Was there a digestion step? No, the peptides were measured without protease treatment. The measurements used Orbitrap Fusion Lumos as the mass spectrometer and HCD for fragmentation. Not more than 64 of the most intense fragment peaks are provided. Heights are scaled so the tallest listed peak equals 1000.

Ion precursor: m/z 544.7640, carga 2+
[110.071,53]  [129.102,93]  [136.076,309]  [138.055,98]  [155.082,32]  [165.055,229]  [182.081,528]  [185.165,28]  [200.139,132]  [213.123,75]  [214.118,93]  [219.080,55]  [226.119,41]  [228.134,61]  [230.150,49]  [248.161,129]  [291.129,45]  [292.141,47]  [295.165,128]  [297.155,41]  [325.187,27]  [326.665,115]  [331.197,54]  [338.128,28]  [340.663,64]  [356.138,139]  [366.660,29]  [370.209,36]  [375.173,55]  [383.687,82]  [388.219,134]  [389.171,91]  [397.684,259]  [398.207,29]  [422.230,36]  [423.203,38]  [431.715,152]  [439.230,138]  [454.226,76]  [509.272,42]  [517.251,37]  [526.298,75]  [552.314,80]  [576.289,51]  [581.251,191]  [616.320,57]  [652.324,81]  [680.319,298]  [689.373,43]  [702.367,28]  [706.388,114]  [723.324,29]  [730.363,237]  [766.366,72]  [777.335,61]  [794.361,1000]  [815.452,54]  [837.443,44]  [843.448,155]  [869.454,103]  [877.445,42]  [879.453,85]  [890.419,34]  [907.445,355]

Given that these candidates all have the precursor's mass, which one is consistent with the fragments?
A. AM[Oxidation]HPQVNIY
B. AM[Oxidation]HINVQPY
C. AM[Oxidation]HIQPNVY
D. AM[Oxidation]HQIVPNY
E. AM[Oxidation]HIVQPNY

Option A.

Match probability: 99%
Peak identities: 110.071 = Imm-H, 136.076 = Imm-Y, 155.082 = b2-CH4SO, 182.081 = y1, 200.139 = QV-CO internal, 214.118 = VN internal, 219.080 = b2, 226.119 = PQ internal, 228.134 = QV internal, 291.129 = b5++, 292.141 = b3-CH4SO, 295.165 = y2, 325.187 = PQV internal, 338.128 = b3-H2O, 340.663 = b6++, 356.138 = b3, 389.171 = b7-NH3++, 397.684 = b7++, 439.230 = PQVN internal, 454.226 = b8++, 517.251 = b5-CH4SO, 552.314 = PQVNI internal, 581.251 = b5, 616.320 = b6-CH4SO, 652.324 = a6, 680.319 = b6, 730.363 = b7-CH4SO, 766.366 = a7, 777.335 = b7-NH3, 794.361 = b7, 843.448 = b8-CH4SO, 879.453 = a8, 890.419 = b8-NH3, 907.445 = b8